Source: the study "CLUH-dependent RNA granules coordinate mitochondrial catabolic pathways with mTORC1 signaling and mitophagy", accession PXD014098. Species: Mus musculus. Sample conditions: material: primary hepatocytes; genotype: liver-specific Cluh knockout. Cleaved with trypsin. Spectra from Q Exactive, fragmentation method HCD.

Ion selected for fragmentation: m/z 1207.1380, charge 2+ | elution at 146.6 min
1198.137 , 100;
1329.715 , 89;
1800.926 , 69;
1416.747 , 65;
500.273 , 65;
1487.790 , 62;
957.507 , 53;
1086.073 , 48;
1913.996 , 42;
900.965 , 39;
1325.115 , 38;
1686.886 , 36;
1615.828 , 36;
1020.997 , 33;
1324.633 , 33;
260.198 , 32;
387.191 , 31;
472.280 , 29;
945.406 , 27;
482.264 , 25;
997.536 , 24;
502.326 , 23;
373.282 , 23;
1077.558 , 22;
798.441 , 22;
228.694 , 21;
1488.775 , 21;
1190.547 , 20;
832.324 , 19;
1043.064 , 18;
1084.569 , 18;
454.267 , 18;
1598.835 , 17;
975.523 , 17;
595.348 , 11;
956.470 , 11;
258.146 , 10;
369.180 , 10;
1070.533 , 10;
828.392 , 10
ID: EISGIINAQASPKEEC[Carbamidomethyl]ALEIIK (0.99)
Formula: C104H177N27O36S | Calculated monoisotopic mass: 2412.2570 Da | Precursor mass error: +1.8 ppm | Bond coverage: 13 of 21 | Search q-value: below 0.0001 | Organism: Mus musculus | Observed mass: 2412.261 Da
Labelled peaks: 258.146 = KE internal | 260.198 = y2 | 369.180 = b4-18 | 373.282 = y3 | 387.191 = b4 | 472.280 = a5 | 482.264 = b5-18 | 500.273 = b5 | 502.326 = y4 | 595.348 = b6-18 | 798.441 = b8 | 900.965 = y16^2 | 957.507 = y17^2 | 975.523 = y8 | 997.536 = b10 | 1020.997 = b19^2 | 1077.558 = b20^2 | 1084.569 = b11 | 1086.073 = y20^2 | 1198.137 = parent-18^2 | 1329.715 = y11 | 1416.747 = y12 | 1487.790 = y13 | 1615.828 = y14 | 1686.886 = y15 | 1800.926 = y16 | 1913.996 = y17